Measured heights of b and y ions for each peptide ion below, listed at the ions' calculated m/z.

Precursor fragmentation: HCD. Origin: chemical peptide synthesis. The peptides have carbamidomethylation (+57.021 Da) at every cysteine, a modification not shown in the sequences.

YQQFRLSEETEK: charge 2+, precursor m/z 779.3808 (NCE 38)
147.11 974 y1+
276.16 209 y2+
292.13 999 b2+
377.20 269 y3+
420.19 155 b3+
506.25 93 y4+
526.76 12 b8++
567.26 18 b4+
633.82 16 y10++
635.29 42 y5+
697.85 50 y11++
706.33 62 b11++
722.32 58 y6+
723.36 219 b5+
835.40 42 y7+
836.44 76 b6+
923.47 90 b7+
991.51 99 y8+
1052.52 290 b8+
1138.57 123 y9+
1181.56 323 b9+
1266.63 158 y10+
1282.61 72 b10+
1411.65 52 b11+

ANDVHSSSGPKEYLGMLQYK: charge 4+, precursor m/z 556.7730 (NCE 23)
147.11 89 y1+
186.09 117 b2+
276.16 129 y4++
301.11 35 b3+
310.18 128 y2+
341.68 183 y5++
370.19 128 y6++
426.74 33 y7++
438.23 245 y3+
457.24 40 y11+++
458.21 38 b13+++
505.26 34 y13+++
514.91 38 b15+++
551.32 843 y4+
596.29 39 b17+++
605.28 111 b12++
608.97 100 y16+++
641.99 116 y17+++
680.33 505 y18+++
682.36 271 y5+
686.81 999 b13++
718.35 518 y19+++
739.38 831 y6+
743.35 263 b14++
757.39 261 y13++
771.86 658 b15++
837.38 273 b16++

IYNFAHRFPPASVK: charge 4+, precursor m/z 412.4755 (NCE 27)
147.11 369 y1+
246.18 70 y2+
277.15 53 b2+
299.68 90 y6++
333.21 119 y3+
346.87 20 y9+++
350.52 42 b8+++
382.87 32 b9+++
391.20 53 b3+
404.25 71 y4+
419.57 64 y11+++
451.27 122 y8++
451.74 40 b7++
457.58 128 y12+++
500.93 19 b13+++
501.30 231 y5+
511.94 669 y13+++
519.80 438 y9++
525.27 139 b8++
538.27 20 b4+
555.31 569 y10++
573.80 24 b9++
598.36 194 y6+
609.30 38 b5+
628.85 999 y11++
657.84 40 b11++
685.87 737 y12++
701.36 25 b12++
745.42 74 y7+
901.53 17 y8+
1049.53 18 b8+

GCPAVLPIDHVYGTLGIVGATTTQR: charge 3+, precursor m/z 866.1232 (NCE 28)
175.12 46 y1+
218.06 293 b2+
303.18 26 y2+
315.11 17 b3+
386.15 127 b4+
404.23 68 y3+
417.23 62 y8++
473.77 11 y9++
485.22 194 b5+
505.27 95 y4+
598.30 148 b6+
606.32 182 y5+
677.36 192 y6+
690.34 19 b13++
734.38 999 y7+
740.87 45 b14++
797.41 30 b15++
825.92 133 b16++
833.45 570 y8+
837.45 31 y16++
882.46 54 b17++
894.97 19 y17++
932.00 13 b18++
946.53 93 y9+
960.51 13 b19++
1000.03 320 y19++
1003.55 319 y10+
1056.58 227 y20++
1106.11 90 y21++
1116.64 49 y11+
1141.63 46 y22++
1159.59 14 b11+
1190.16 406 y23++
1217.68 14 y12+
1274.71 47 y13+
1322.66 21 b12+
1437.77 58 y14+
1480.73 11 b14+
1536.84 10 y15+
1650.83 16 b16+
1673.90 11 y16+

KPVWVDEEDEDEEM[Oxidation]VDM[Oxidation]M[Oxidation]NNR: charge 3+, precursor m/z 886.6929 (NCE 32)
175.12 161 y1+
226.15 132 b2+
289.16 187 y2+
325.22 318 b3+
349.14 35 y5++
403.20 285 y3+
406.65 53 y6++
456.19 69 y7++
492.25 17 b8++
511.30 257 b4+
529.71 104 y8++
549.76 59 b9++
550.24 281 y4+
610.37 320 b5+
614.28 43 b10++
671.79 172 b11++
697.28 303 y5+
725.40 247 b6+
736.31 93 b12++
800.84 87 b13++
812.30 999 y6+
854.44 213 b7+
874.35 26 b14++
911.37 439 y7+
983.48 233 b8+
1058.41 193 y8+
1098.51 319 b9+
1187.45 62 y9+
1227.55 256 b10+
1342.58 333 b11+
1471.62 151 b12+
1600.66 75 b13+
1846.77 18 b15+

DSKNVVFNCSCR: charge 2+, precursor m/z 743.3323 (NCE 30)
175.12 64 y1+
203.07 9 b2+
331.16 103 b3+
422.18 55 y3+
445.20 227 b4+
544.27 228 b5+
582.21 91 y4+
642.30 175 y10++
643.34 99 b6+
685.82 211 y11++
696.26 254 y5+
790.41 14 b7+
843.32 860 y6+
942.39 999 y7+
1041.46 457 y8+
1155.50 588 y9+

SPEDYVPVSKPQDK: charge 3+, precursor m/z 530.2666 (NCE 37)
147.11 76 y1+
185.09 156 b2+
244.13 21 y4++
262.14 107 y2+
308.18 6 y5++
314.13 61 b3+
351.69 17 y6++
390.20 34 y3+
401.23 15 y7++
429.16 176 b4+
449.75 338 y8++
487.25 999 y4+
499.29 21 y9++
592.22 152 b5+
615.35 82 y5+
691.29 113 b6+
702.38 411 y6+
702.85 10 y12++
788.35 4 b7+
801.45 125 y7+
898.50 491 y8+
997.57 16 y9+

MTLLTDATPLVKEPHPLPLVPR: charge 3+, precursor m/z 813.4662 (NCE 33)
175.12 154 y1+
186.12 76 y3++
233.10 360 b2+
272.17 226 y2+
291.19 43 y5++
346.18 352 b3+
459.26 100 b4+
464.79 65 y8++
513.32 150 y9++
581.38 354 y5+
641.89 155 y11++
691.42 141 y12++
791.51 708 y7+
796.49 999 y14++
847.01 283 y15++
882.53 247 y16++
928.57 60 y8+
940.04 299 y17++
990.57 659 y18++
1025.63 819 y9+
1047.11 268 y19++
1103.65 106 y20++
1154.67 301 y10+
1282.76 288 y11+
1381.83 65 y12+
1591.97 103 y14+

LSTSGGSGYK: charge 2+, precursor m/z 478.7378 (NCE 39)
147.11 713 y1+
201.12 454 b2+
310.18 312 y2+
367.20 442 y3+
454.23 342 y4+
511.25 352 y5+
568.27 788 y6+
655.30 999 y7+
756.35 856 y8+
843.38 958 y9+

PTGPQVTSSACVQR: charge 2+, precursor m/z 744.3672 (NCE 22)
175.12 61 y1+
199.11 78 b2+
256.13 62 b3+
303.18 74 y2+
402.25 75 y3+
481.24 115 b5+
562.28 79 y4+
580.31 462 b6+
616.81 392 y11++
633.31 79 y5+
645.32 890 y12++
681.36 113 b7+
695.84 389 y13++
720.35 146 y6+
768.39 30 b8+
807.38 331 y7+
908.43 999 y8+
926.46 32 b10+
1007.49 233 y9+
1135.55 38 y10+
1185.56 25 b12+
1232.61 133 y11+
1289.63 185 y12+
1313.62 63 b13+